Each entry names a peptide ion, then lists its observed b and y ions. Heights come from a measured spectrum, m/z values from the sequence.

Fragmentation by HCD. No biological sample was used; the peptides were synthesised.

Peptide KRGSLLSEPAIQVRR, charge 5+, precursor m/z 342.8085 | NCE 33
175.119=50 (y(1)), 215.132=2 (b(4)^2), 215.648=1 (y(3)^2), 271.674=13 (b(5)^2),
279.677=11 (y(4)^2), 280.512=22 (y(7)^3), 285.203=2 (b(2)), 328.216=9 (b(6)^2),
331.220=2 (y(2)), 336.219=49 (y(5)^2), 342.225=6 (b(3)), 371.732=99 (b(7)^2),
420.264=100 (y(7)^2), 429.257=5 (b(4)), 430.288=3 (y(3)), 436.253=3 (b(8)^2),
542.341=16 (b(5)), 558.347=6 (y(4)), 655.425=6 (b(6)), 671.431=2 (y(5)),
742.457=3 (b(7))

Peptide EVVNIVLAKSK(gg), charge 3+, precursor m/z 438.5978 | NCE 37
229.118=33 (b(2)), 261.156=31 (y(1)), 328.187=8 (b(3)), 348.188=90 (y(2)),
442.230=27 (b(4)), 476.283=71 (y(3)), 527.319=8 (b(10)^2), 547.320=80 (y(4)),
555.314=12 (b(5)), 660.404=100 (y(5)), 759.472=38 (y(6)), 872.556=10 (y(7))

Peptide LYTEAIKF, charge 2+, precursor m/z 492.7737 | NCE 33
166.086=100 (y(1)), 277.155=56 (b(2)), 294.181=100 (y(2)), 407.265=21 (y(3)),
478.302=27 (y(4)), 578.282=10 (b(5)), 607.345=33 (y(5)), 708.393=97 (y(6)),
871.456=35 (y(7))

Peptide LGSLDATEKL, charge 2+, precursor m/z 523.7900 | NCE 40
132.102=12 (y(1)), 171.113=82 (b(2)), 258.145=62 (b(3)), 260.197=100 (y(2)),
371.229=24 (b(4)), 389.239=27 (y(3)), 458.243=3 (b(9)^2), 486.256=3 (b(5)),
490.287=28 (y(4)), 561.324=31 (y(5)), 658.341=11 (b(7)), 676.351=39 (y(6)),
789.435=8 (y(7)), 876.467=11 (y(8)), 915.478=11 (b(9)), 933.489=30 (y(9))